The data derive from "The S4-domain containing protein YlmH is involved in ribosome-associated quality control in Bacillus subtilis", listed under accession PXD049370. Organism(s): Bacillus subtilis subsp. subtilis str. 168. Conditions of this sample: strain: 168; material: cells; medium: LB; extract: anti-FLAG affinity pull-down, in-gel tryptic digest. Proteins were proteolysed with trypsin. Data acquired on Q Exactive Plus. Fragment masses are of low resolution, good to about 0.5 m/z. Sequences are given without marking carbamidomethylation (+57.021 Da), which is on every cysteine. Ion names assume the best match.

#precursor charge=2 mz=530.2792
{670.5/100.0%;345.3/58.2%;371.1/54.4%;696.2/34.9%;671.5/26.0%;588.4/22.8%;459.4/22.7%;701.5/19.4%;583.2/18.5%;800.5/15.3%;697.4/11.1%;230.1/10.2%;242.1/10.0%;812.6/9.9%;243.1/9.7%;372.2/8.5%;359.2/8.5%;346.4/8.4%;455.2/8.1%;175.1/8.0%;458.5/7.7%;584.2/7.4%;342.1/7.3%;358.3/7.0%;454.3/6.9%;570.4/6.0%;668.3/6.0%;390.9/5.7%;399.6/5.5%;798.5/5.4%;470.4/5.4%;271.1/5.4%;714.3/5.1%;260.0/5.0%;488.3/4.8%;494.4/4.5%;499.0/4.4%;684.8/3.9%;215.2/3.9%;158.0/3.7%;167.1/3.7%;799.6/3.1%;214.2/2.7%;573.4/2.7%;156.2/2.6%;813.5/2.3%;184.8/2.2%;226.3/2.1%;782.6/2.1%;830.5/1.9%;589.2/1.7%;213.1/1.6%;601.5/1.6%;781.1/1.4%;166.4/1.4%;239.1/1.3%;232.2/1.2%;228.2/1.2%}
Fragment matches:
y2	230.1
y3	358.3
y4	459.4
y5	588.4
y6	701.5
y7	800.5
b3	359.2
b7	830.5
y5-H2O	570.4
b2-H2O	242.1
b4-H2O	454.3
b7-H2O	812.6
a5	573.4
y5 isotope	589.2
Suggested sequence: QMVLETKPN
Confidence in the match: firm
Competing matches: n/a
Mods: none
Formula: C45H78N12O15S
Calculated monoisotopic mass: 1058.5430 Da
Precursor mass error: +0.8 ppm
Share of listed intensity explained: 24%
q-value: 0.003
Organism: Bacillus subtilis
Precursor neutral mass: 1058.544 Da
Specificity: one end was not made by the enzyme
Order taken from the database: Q1-M2, P8-N9